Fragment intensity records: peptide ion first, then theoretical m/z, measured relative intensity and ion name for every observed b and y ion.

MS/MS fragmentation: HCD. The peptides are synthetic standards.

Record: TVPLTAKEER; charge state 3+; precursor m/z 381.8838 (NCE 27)
175.119 = 0.052 = y1
201.123 = 0.174 = b2
281.153 = 0.014 = y4^2
304.162 = 0.109 = y2
316.672 = 0.019 = y5^2
367.196 = 0.185 = y6^2
423.738 = 0.194 = y7^2
433.204 = 0.060 = y3
472.264 = 1.000 = y8^2
521.798 = 0.014 = y9^2
561.299 = 0.087 = y4
632.336 = 0.143 = y5
733.384 = 0.546 = y6
846.468 = 0.118 = y7

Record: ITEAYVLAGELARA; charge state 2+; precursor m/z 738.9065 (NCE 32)
215.139 = 0.224 = b2
246.156 = 0.073 = y2
317.193 = 0.072 = y3
344.182 = 0.141 = b3
415.219 = 0.198 = b4
430.277 = 0.130 = y4
559.320 = 0.071 = y5
578.282 = 0.090 = b5
616.341 = 0.693 = y6
677.350 = 0.075 = b6
687.378 = 0.737 = y7
694.383 = 0.011 = b13^2
790.435 = 0.010 = b7
800.462 = 1.000 = y8
899.531 = 0.660 = y9
1062.594 = 0.458 = y10
1133.631 = 0.240 = y11
1262.674 = 0.211 = y12
1363.722 = 0.064 = y13

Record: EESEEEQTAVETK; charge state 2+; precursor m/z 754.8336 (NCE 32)
248.160 = 1.000 = y2
259.092 = 0.899 = b2
346.124 = 0.408 = b3
377.203 = 0.683 = y3
547.309 = 0.543 = y5
648.356 = 0.881 = y6
776.415 = 0.507 = y7
905.457 = 0.494 = y8
1034.500 = 0.848 = y9
1163.543 = 0.753 = y10
1250.575 = 0.787 = y11

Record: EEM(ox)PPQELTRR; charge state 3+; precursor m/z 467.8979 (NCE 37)
175.119 = 0.286 = y1
216.638 = 0.004 = y3^2
259.092 = 0.040 = b2
273.180 = 0.066 = y4^2
331.220 = 0.010 = y2
337.701 = 0.021 = y5^2
401.730 = 0.084 = y6^2
406.128 = 0.008 = b3
432.268 = 0.024 = y3
450.257 = 1.000 = y7^2
498.783 = 0.818 = y8^2
545.352 = 0.032 = y4
572.301 = 0.044 = y9^2
636.822 = 0.005 = y10^2
674.394 = 0.036 = y5
802.453 = 0.025 = y6
899.506 = 0.054 = y7

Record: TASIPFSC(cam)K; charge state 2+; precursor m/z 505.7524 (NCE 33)
147.113 = 0.106 = y1
173.092 = 0.316 = b2
260.124 = 0.220 = b3
307.143 = 0.099 = y2
319.652 = 0.130 = y5^2
373.208 = 0.020 = b4
376.194 = 0.009 = y6^2
394.175 = 0.178 = y3
541.244 = 0.069 = y4
638.297 = 1.000 = y5
751.381 = 0.062 = y6
838.413 = 0.220 = y7
909.450 = 0.021 = y8

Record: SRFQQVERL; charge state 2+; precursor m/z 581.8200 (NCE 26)
132.102 = 1.000 = y1
244.140 = 0.167 = b2
288.203 = 0.280 = y2
417.246 = 0.115 = y3
516.273 = 0.686 = b8^2
644.373 = 0.229 = y5
647.326 = 0.114 = b5
746.394 = 0.169 = b6
875.437 = 0.620 = b7
919.500 = 0.674 = y7
1031.538 = 0.772 = b8

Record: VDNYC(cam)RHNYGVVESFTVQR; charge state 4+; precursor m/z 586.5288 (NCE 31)
175.119 = 0.129 = y1
201.627 = 0.031 = y3^2
215.103 = 0.014 = b2
252.150 = 0.058 = y4^2
303.178 = 0.303 = y2
325.685 = 0.047 = y5^2
329.146 = 0.013 = b3
402.246 = 0.496 = y3
503.294 = 1.000 = y4
530.225 = 0.102 = b8^2
611.757 = 0.115 = b9^2
640.267 = 0.743 = b10^2
650.362 = 0.214 = y5
689.802 = 0.977 = b11^2
737.394 = 0.222 = y6
739.336 = 0.444 = b12^2
803.857 = 0.342 = b13^2
808.341 = 0.014 = b6
847.373 = 0.190 = b14^2
866.437 = 0.064 = y7
920.907 = 0.013 = b15^2
945.400 = 0.018 = b7
1059.443 = 0.018 = b8
1378.596 = 0.012 = b11

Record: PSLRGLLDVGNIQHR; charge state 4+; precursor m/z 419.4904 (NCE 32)
156.593 = 0.051 = y2^2
175.119 = 0.365 = y1
185.092 = 0.063 = b2
227.642 = 0.011 = b4^2
277.164 = 0.098 = y4^2
298.176 = 0.012 = b3
312.178 = 0.565 = y2
312.695 = 0.054 = b6^2
334.185 = 0.057 = y5^2
362.696 = 0.144 = y6^2
369.237 = 0.078 = b7^2
412.230 = 0.108 = y7^2
426.751 = 1.000 = b8^2
440.236 = 0.878 = y3
454.277 = 0.023 = b4
469.744 = 0.030 = y8^2
476.285 = 0.093 = b9^2
497.623 = 0.026 = y13^3
504.795 = 0.090 = b10^2
511.299 = 0.028 = b5
526.634 = 0.079 = y14^3
553.320 = 0.259 = y4
561.817 = 0.103 = b11^2
624.383 = 0.121 = b6
667.363 = 0.155 = y5
724.385 = 0.325 = y6
737.467 = 0.086 = b7
823.453 = 0.019 = y7
852.494 = 0.461 = b8
938.480 = 0.038 = y8
951.562 = 0.031 = b9
1008.584 = 0.195 = b10
1122.627 = 0.059 = b11